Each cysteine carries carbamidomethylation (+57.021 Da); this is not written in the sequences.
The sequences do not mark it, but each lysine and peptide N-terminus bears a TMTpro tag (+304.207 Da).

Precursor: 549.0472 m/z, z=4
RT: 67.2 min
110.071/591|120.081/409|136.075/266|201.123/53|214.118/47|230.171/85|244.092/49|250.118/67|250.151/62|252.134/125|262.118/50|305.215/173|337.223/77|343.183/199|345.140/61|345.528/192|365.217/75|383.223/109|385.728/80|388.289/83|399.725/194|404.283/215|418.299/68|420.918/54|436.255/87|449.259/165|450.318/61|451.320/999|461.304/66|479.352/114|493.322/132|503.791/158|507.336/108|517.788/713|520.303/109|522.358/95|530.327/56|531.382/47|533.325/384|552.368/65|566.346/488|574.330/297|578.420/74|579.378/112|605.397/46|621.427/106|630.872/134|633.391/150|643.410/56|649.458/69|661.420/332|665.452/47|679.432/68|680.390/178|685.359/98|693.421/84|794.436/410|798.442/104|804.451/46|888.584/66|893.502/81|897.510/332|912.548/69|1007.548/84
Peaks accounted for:
451.320 → y1
566.346 → y2
679.432 → y3
404.283 → b1
533.325 → b2
680.390 → b3
794.436 → b4
893.502 → b5
1007.548 → b6
661.420 → y3-H2O
345.140 → internal TQD
120.081 → immonium F
136.075 → immonium Y
305.215 → whole tag
Top hit: VEFNVNYTQDLDK
Estimated confidence: 99%
Elemental formula: C86[13C]14H155N19[15N]4O31
Monoisotopic mass: 2192.1610 Da
Precursor error: -0.6 ppm
Cleavages seen: 9 of 12
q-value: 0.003
Protein: NIF3-like protein 1 (NIF3L1, Q9GZT8)
Position in protein: 169-181
Neutral mass: 2192.160 Da

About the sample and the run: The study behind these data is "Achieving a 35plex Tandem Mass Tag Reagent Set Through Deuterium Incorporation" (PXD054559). The sample material stems from Homo sapiens. Digestion of the proteins employed trypsin. MS2 fragmentation method: HCD.